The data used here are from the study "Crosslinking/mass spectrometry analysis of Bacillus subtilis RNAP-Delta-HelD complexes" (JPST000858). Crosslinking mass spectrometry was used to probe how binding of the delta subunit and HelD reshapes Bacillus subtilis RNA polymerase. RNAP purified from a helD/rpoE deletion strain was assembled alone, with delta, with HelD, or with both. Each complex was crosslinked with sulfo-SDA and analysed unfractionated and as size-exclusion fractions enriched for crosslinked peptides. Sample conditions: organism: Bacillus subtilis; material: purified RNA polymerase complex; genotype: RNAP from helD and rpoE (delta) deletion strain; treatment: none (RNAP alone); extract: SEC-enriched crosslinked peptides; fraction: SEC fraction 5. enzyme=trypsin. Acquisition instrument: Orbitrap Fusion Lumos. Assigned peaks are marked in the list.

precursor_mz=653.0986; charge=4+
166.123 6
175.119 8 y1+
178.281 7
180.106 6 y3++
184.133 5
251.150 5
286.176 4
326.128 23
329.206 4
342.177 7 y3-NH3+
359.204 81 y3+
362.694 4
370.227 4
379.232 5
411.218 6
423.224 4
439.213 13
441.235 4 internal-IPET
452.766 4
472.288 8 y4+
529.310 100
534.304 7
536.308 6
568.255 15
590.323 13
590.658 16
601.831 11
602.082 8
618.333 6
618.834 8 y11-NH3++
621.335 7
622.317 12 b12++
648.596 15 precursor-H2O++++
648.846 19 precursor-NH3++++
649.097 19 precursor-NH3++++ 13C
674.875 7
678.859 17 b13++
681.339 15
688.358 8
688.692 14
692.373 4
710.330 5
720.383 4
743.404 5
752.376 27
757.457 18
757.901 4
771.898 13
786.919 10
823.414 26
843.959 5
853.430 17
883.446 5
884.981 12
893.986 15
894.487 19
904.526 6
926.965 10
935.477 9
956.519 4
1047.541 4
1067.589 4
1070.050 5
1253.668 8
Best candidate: [Gln->pyro-Glu]-QIVQAHPMGGIQIIPETNQVISPR (prob. 90%)
Theoretical neutral mass: 2608.3795 Da | Error: -5.5 ppm | Matched intensity: 27% | Backbone bonds with an ion: 5 of 23 | Measured neutral mass: 2608.365 Da | Order taken from the database: Q1-Q12, I14-V20, S22-P23